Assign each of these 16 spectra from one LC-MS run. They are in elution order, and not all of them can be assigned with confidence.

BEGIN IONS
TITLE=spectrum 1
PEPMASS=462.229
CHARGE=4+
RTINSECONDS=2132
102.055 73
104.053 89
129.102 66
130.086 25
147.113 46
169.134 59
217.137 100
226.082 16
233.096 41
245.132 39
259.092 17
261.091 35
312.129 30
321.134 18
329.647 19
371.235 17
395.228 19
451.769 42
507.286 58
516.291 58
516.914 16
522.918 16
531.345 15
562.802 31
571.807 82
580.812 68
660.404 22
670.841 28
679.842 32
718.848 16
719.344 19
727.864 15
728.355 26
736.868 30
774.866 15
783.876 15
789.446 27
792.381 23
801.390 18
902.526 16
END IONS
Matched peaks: {"immonium E": 102.055, "immonium M": 104.053, "y1-H2O": 129.102, "y1-NH3": 130.086, "y1": 147.113, "a2": 217.137, "internal NQ(-17.03)": 226.082, "internal ME-CO": 233.096, "b2": 245.132, "internal EE": 259.092, "internal ME": 261.091, "y6(2+)": 395.228, "y7(2+)": 451.769, "y8-H2O(2+)": 507.286, "y8(2+)": 516.291, "y9-H2O(2+)": 571.807, "y9(2+)": 580.812, "y5": 660.404, "y11-H2O(2+)": 670.841, "y11(2+)": 679.842, "y12-H2O(2+)": 727.864, "y12-NH3(2+)": 728.355, "y12(2+)": 736.868, "y6": 789.446, "y13-H2O(2+)": 792.381, "y13(2+)": 801.390, "y7": 902.526}
Peptide call: IMENQ(-17.03)SEELEEKQKK
Confidence in the match: about even, 55%
Could also be: IMEN(-17.03)QSEELEEKQKK, less likely, 20%; anything else, less likely, 25%
Same sequence; the site is what is uncertain.

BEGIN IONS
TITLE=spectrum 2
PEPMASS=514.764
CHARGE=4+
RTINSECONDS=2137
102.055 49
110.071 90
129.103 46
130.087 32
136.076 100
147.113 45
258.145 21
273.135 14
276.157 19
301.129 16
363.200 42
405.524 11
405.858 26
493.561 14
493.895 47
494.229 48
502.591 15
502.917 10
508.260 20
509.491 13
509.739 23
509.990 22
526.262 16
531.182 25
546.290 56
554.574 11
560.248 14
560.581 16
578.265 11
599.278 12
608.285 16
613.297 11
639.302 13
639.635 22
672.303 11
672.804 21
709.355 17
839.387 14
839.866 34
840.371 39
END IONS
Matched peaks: {"a1": 102.055, "immonium Y": 136.076, "y3": 363.200, "y4-H2O": 508.260, "y4": 526.262, "y11-H2O(2+)": 599.278, "y11(2+)": 608.285, "y5": 613.297, "y12(2+)": 672.804}
Peptide call: EAVVGKKEPSTTTN(+0.98)SYSTR
Confidence in the match: less likely, 30%
Could also be: EAVVGKKEPSTTTNSYSTR selected as M+1, less likely, 25%; anything else, about even, 45%
The 1 Da shift has two readings: isotope or deamidation.

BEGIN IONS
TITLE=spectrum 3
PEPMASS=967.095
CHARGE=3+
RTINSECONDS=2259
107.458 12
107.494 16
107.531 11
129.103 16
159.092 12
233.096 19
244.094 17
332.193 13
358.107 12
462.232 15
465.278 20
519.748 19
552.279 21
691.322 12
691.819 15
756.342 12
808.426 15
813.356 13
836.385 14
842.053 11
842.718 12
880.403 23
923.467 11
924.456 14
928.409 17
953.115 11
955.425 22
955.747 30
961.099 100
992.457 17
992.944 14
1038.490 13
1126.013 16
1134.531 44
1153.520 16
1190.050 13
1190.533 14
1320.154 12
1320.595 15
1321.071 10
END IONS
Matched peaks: {"y1-H2O": 129.103, "a2": 233.096, "internal DQ": 244.094, "y4": 332.193, "b3-H2O": 358.107, "y9(2+)": 462.232, "y10(2+)": 519.748, "y6": 552.279, "y13(2+)": 691.819, "y14(2+)": 756.342, "y8": 808.426, "y15(2+)": 813.356, "y24(3+)": 880.403, "y9": 923.467, "y17(2+)": 928.409, "prec-H2O(3+)": 961.099, "y18(2+)": 992.457, "y10": 1038.490, "y21-NH3(2+)": 1126.013, "y21(2+)": 1134.531, "y11": 1153.520, "y22-NH3(2+)": 1190.050}
Peptide call: EMDQQGNLKTENETQDN(+0.98)DQKGYGGAK
Confidence in the match: highly likely, 90%
Intensity explained: 63%
Bonds covered: 13 of 25

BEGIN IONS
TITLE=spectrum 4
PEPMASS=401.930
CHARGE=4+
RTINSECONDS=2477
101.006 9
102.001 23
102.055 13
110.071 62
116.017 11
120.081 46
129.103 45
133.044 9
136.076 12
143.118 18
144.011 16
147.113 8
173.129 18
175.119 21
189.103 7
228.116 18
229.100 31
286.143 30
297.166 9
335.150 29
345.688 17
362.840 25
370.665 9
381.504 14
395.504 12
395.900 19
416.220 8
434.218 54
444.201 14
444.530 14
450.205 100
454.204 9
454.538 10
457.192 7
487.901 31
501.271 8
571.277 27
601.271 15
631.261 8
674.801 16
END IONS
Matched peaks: no ion series assigned
Peptide call: none found

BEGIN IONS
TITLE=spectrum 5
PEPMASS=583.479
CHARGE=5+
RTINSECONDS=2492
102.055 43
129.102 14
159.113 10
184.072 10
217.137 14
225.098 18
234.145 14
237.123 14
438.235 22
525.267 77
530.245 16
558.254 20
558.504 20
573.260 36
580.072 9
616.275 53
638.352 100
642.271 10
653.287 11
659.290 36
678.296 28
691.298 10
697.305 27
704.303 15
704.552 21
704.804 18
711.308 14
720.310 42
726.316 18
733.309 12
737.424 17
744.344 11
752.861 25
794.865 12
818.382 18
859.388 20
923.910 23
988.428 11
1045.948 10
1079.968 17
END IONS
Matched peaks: {"immonium E": 102.055, "y1-H2O": 129.102, "b2": 225.098, "y2": 234.145, "y4": 438.235, "y5": 525.267, "b14(3+)": 530.245, "b15(3+)": 573.260, "prec-NH3(5+)": 580.072, "b16(3+)": 616.275, "y6": 638.352, "b17(3+)": 659.290, "b18(3+)": 678.296, "b19(3+)": 697.305, "b20(3+)": 726.316, "y7": 737.424, "b14(2+)": 794.865, "b15(2+)": 859.388, "b16(2+)": 923.910, "b17(2+)": 988.428, "b20-H2O(2+)": 1079.968}
Peptide call: SHGGRKQGQHQ(+0.98)QEEEEEGGSVLSGFSK
Confidence in the match: less likely, 25%
Could also be: SHGGRKQGQHQQ(+0.98)EEEEEGGSVLSGFSK, less likely, 20%; SHGGRKQ(+0.98)GQHQQEEEEEGGSVLSGFSK, less likely, 20%; SHGGRKQGQ(+0.98)HQQEEEEEGGSVLSGFSK, less likely, 20%; anything else, less likely, 15%
Same sequence; the site is what is uncertain.

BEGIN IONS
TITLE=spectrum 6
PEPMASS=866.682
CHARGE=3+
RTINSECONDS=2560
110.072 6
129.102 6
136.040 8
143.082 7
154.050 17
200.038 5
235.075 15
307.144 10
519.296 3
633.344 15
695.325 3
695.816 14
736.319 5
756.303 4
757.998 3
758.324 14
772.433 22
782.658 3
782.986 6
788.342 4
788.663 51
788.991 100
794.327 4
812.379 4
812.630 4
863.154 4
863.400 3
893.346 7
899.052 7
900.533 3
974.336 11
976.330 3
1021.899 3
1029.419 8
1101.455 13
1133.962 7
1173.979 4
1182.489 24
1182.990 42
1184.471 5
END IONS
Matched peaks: {"immonium H": 110.072, "y1-H2O": 129.102, "b2": 235.075, "y2": 307.144, "y11(2+)": 695.816, "y18(3+)": 756.303, "y18(2+)": 1133.962, "y19-NH3(2+)": 1173.979, "y19(2+)": 1182.489, "y19(2+) isotope": 1182.990}
Peptide call: SM(+15.99)PPQC(+57.02)SC(+57.02)EDIRLN(+0.98)SC(+57.02)HSDC(+57.02)K
Confidence in the match: less likely, 35%
Could also be: SM(+15.99)PPQ(+0.98)C(+57.02)SC(+57.02)EDIRLNSC(+57.02)HSDC(+57.02)K, less likely, 10%; anything else, about even, 55%
Same sequence; the site is what is uncertain.

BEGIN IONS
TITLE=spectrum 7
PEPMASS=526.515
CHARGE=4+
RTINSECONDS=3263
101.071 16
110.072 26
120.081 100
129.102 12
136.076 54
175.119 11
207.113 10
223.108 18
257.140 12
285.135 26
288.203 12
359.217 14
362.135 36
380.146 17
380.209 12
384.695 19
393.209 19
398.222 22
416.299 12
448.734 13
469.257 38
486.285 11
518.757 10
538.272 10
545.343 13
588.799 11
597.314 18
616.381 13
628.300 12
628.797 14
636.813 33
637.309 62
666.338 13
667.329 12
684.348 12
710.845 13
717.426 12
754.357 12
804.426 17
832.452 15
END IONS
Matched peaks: {"immonium Q": 101.071, "immonium H": 110.072, "immonium F": 120.081, "y1": 175.119, "a2": 257.140, "b2": 285.135, "y2": 288.203, "y6(2+)": 359.217, "b3-H2O": 380.209, "b3": 398.222, "y3": 416.299, "b4": 469.257, "y9(2+)": 538.272, "y4": 545.343, "b5": 597.314, "y5": 616.381, "y11-NH3(2+)": 628.300, "y11-NH3(2+) isotope": 628.797, "y11(2+)": 636.813, "b6-H2O": 666.338, "b6": 684.348, "y6": 717.426, "y7": 832.452}
Peptide call: HFLAQSFNT(-18.01)NEDTAEKLR
Confidence in the match: more likely than not, 65%
Could also be: anything else, less likely, 35%

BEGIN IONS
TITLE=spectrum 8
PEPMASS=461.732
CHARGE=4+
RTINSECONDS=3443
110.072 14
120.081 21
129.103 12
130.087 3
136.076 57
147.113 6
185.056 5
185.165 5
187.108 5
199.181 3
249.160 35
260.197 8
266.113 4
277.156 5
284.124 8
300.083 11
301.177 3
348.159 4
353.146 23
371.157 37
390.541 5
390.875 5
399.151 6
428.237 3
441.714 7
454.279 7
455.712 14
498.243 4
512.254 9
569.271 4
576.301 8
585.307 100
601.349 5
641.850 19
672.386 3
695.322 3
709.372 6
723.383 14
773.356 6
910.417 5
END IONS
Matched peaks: {"immonium H": 110.072, "immonium F": 120.081, "y1-H2O": 129.103, "y1-NH3": 130.087, "immonium Y": 136.076, "y1": 147.113, "b2": 185.056, "internal YL-CO": 249.160, "y2": 260.197, "internal YL": 277.156, "b3": 300.083, "y5(2+)": 301.177, "internal EAF": 348.159, "a4": 371.157, "y10(3+)": 390.541, "y10(3+) isotope": 390.875, "b4": 399.151, "y11(3+)": 428.237, "y4": 454.279, "internal PRDEA": 569.271, "y10-H2O(2+)": 576.301, "y10(2+)": 585.307, "y5": 601.349, "y11(2+)": 641.850, "y6": 672.386, "y12(2+)": 723.383}
Peptide call: SN(-17.03)DVYLPRDEAFGHLK
Confidence in the match: more likely than not, 70%
Could also be: anything else, less likely, 30%

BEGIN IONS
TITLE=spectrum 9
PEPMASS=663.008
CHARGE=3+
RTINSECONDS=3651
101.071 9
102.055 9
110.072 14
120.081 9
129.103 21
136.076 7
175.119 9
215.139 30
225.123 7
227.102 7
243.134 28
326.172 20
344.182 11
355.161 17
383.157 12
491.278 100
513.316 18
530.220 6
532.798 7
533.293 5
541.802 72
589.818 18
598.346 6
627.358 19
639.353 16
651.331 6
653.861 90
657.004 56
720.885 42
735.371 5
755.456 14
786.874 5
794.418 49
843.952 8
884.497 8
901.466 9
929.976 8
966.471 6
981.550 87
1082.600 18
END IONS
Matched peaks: {"a1": 101.071, "immonium E": 102.055, "immonium H": 110.072, "immonium F": 120.081, "y1-H2O": 129.103, "immonium Y": 136.076, "b4-NH3": 383.157, "b5-NH3": 530.220, "y10(2+)": 589.818, "y11(2+)": 639.353, "prec-H2O(3+)": 657.004, "y12(2+)": 720.885, "b14-H2O(2+)": 786.874, "y13(2+)": 794.418, "y14(2+)": 843.952, "y15(2+)": 901.466, "y16(2+)": 929.976}
Peptide call: QGDVFYVPRDENLGHLK
Confidence in the match: about even, 40%
Could also be: anything else, about even, 60%

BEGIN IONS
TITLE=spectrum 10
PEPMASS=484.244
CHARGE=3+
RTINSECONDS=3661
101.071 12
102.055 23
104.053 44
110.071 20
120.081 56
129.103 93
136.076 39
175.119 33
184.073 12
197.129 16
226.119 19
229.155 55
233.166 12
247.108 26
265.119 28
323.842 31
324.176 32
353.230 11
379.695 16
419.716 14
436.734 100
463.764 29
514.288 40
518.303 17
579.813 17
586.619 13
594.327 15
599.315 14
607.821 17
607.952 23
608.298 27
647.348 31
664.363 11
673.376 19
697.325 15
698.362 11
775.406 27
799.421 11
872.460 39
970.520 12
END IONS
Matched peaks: {"a1": 102.055, "immonium M": 104.053, "immonium H": 110.071, "immonium Y": 136.076, "y2": 229.155, "a2": 265.119, "y9(2+)": 463.764, "y10(2+)": 514.288, "y11(2+)": 579.813, "y6": 673.376}
Peptide call: EYMTGPVHGIHPL
Confidence in the match: highly likely, 85%
Could also be: anything else, less likely, 15%
Intensity explained: 29%
Bonds covered: 5 of 12

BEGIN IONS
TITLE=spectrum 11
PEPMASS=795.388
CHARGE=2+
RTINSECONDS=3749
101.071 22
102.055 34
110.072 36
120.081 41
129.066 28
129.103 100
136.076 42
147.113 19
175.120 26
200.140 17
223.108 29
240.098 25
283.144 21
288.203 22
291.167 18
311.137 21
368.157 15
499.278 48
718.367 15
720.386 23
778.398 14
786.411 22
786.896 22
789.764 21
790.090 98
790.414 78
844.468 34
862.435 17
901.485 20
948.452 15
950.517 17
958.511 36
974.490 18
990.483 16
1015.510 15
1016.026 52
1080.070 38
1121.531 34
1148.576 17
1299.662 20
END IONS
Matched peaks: {"immonium Q": 101.071, "immonium E": 102.055, "y1": 175.120, "b4": 283.144, "y2": 288.203, "y8": 862.435, "y9": 990.483, "y10": 1121.531}
Peptide call: GGPASVMQSAATEN(+0.98)LR
Confidence in the match: more likely than not, 70%
Could also be: anything else, less likely, 30%

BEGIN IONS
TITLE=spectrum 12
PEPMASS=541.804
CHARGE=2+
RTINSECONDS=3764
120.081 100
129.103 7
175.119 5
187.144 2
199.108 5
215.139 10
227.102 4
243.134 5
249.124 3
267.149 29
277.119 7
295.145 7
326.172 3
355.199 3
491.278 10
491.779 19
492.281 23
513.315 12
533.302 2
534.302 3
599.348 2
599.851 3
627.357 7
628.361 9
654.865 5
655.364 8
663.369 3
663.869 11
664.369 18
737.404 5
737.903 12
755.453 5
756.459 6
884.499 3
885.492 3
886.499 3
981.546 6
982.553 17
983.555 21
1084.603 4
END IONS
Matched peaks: {"y1": 175.119, "b2": 199.108, "y8(2+)": 491.278, "y4": 513.315, "y5": 627.357, "y6": 755.453, "y7": 884.499, "y8": 981.546}
Peptide call: TPEKNPQLR
Confidence in the match: highly likely, 90%
Intensity explained: 12%
Bonds covered: 6 of 8

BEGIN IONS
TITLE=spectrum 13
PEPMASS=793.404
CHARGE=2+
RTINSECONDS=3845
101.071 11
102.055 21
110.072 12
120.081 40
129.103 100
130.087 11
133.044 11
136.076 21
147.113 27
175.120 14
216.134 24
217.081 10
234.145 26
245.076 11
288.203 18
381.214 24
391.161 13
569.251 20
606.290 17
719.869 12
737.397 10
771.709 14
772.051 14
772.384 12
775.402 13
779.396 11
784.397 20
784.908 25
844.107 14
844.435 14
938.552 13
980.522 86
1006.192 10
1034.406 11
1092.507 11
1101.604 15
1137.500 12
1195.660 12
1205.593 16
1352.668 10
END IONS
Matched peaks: {"immonium Q": 101.071, "immonium E": 102.055, "immonium F": 120.081, "y1-H2O": 129.103, "y1-NH3": 130.087, "y1": 147.113, "y2-H2O": 216.134, "internal ES": 217.081, "y2": 234.145, "y3": 381.214, "b4": 391.161, "b6": 606.290, "y13(2+)": 719.869, "y6-H2O": 737.397, "prec-H2O(2+)": 784.397, "y8": 980.522, "b10": 1092.507, "y10": 1195.660, "b11": 1205.593, "b12": 1352.668}
Peptide call: FGGESKPQFNIFSK
Confidence in the match: almost certain, 99%
Intensity explained: 64%
Bonds covered: 7 of 13

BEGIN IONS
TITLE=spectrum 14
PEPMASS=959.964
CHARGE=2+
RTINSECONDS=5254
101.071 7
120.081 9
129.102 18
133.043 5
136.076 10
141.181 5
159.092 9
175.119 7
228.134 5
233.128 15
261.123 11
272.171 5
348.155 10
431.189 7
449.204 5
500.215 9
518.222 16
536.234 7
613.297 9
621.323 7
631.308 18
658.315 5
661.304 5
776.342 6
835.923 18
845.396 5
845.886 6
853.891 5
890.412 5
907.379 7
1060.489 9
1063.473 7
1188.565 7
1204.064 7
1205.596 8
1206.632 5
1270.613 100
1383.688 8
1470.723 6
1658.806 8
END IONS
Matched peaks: {"immonium F": 120.081, "y1-H2O": 129.102, "immonium C(cam)": 133.043, "immonium Y": 136.076, "internal IN": 228.134, "a2": 233.128, "b2": 261.123, "b3": 348.155, "b4-H2O": 431.189, "b4": 449.204, "internal PIC(+57.02)E": 500.215, "b5-H2O": 518.222, "b5": 536.234, "internal PIC(+57.02)EI": 613.297, "b6-H2O": 631.308, "y5": 658.315, "y10": 1270.613, "y11": 1383.688, "y12": 1470.723, "y14": 1658.806}
Peptide call: PYSTSIPIC(+57.02)EINYSFK
Confidence in the match: highly likely, 90%
Intensity explained: 66%
Bonds covered: 6 of 15

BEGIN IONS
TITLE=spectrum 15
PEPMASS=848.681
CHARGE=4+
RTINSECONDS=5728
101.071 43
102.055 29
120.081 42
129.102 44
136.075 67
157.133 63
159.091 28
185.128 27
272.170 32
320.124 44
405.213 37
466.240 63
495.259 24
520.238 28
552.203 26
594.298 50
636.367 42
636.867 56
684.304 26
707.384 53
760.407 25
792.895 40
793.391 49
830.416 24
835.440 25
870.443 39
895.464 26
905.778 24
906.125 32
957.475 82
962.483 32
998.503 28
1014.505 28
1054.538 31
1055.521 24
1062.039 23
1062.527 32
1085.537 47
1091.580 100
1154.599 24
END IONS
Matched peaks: {"immonium Q": 101.071, "immonium E": 102.055, "immonium F": 120.081, "immonium Y": 136.075, "a2": 157.133, "b2": 185.128, "internal YLQ": 405.213, "y4": 466.240, "internal SFFL": 495.259, "y5": 594.298, "y6": 707.384, "y7": 870.443, "y8": 957.475, "b19(2+)": 1054.538, "y9": 1085.537}
Peptide call: AIPVNKPGRFESFFLSSTEAQQSYLQGFSR
Confidence in the match: highly likely, 90%
Intensity explained: 45%
Bonds covered: 8 of 29

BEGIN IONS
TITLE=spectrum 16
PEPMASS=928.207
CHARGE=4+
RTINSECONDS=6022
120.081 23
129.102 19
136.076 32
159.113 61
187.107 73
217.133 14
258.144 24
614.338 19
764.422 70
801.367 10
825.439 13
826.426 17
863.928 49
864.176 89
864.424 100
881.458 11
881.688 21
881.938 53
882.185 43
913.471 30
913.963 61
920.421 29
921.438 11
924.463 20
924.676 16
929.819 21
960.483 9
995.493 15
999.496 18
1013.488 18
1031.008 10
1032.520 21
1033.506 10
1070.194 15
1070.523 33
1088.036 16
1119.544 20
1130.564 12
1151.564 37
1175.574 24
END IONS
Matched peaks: {"immonium F": 120.081, "immonium Y": 136.076, "a2": 159.113, "b2": 187.107, "b3": 258.144, "y5": 614.338, "y7": 826.426, "y30(4+)": 863.928, "y30(4+) isotope": 864.176, "y30(4+) 2nd isotope": 864.424, "y31(4+)": 881.688, "y31(4+) isotope": 881.938, "y31(4+) 2nd isotope": 882.185, "y16(2+)": 913.963, "y17(2+)": 995.493, "y26(3+)": 1013.488, "y18(2+)": 1031.008, "y28(3+)": 1070.194, "y28(3+) isotope": 1070.523, "y19(2+)": 1088.036, "y30(3+)": 1151.564}
Peptide call: SVAPFGLC(+57.02)FNSNKINAYPSVDLVM(+15.99)DKPN(+0.98)GPVWR
Confidence in the match: highly likely, 85%
Could also be: anything else, less likely, 15%
Intensity explained: 68%
Bonds covered: 10 of 32

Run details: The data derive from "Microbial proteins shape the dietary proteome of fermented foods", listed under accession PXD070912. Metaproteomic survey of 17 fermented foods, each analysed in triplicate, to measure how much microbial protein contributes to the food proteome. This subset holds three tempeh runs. Conditions of this sample: material: tempeh; extract: SDS lysate, S-Trap tryptic peptides. The protease used was trypsin. The instrument in this experiment was Orbitrap Exploris 480; ions were fragmented by HCD.